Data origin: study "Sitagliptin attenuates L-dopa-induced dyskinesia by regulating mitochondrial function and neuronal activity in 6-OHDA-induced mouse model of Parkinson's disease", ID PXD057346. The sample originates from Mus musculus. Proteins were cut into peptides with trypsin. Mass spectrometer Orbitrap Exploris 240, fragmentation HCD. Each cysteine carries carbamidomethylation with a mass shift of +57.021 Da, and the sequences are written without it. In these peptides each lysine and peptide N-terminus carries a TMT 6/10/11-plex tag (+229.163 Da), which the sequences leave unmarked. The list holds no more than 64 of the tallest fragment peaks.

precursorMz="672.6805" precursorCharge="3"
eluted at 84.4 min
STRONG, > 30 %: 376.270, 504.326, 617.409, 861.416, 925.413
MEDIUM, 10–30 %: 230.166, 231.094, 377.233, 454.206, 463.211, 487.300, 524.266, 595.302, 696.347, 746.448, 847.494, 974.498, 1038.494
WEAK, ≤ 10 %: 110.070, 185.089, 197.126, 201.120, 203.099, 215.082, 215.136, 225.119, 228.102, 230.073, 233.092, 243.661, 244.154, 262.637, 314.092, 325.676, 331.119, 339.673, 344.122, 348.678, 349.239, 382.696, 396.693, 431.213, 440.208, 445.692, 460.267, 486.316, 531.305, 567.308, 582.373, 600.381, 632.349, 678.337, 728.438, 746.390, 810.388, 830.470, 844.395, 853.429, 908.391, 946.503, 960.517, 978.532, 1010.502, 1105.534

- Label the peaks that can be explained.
  y1 +K = 376.270; y2 +Q = 504.326; y3 +L = 617.409; y4 +E = 746.448; y5 +T = 847.494; y6 +M = 978.532; b1 +F = 377.233; b2 +M(ox) = 524.266; b3 +A = 595.302; b4 +T = 696.347; b5 +N = 810.388; b6 +D = 925.413; b7 +L = 1038.494; y2-H2O = 486.316; y2-NH3 = 487.300; y2-NH3^2 = 244.154; y3-NH3 = 600.381; y4-H2O = 728.438; y5-NH3 = 830.470; y6-H2O = 960.517; b2-CH4SO = 460.267; b3-CH4SO = 531.305; b4-CH4SO = 632.349; b4-H2O = 678.337; b5-CH4SO = 746.390; b6-CH4SO = 861.416; b6-NH3 = 908.391; b7-CH4SO = 974.498; b8-CH4SO = 1105.534; a1 = 349.239; a3 = 567.308; a7 = 1010.502; int TE-CO = 203.099; int MT-H2O = 215.082; int ND = 230.073; int TE = 231.094; int MT = 233.092; int TND = 331.119; whole tag = 230.166

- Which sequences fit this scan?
  FM(ox)ATNDLMTELQK
Estimated confidence: 99%

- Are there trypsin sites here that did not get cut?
  None were missed.

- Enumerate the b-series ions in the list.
  b1, b2, b3, b4, b5, b6 and b7.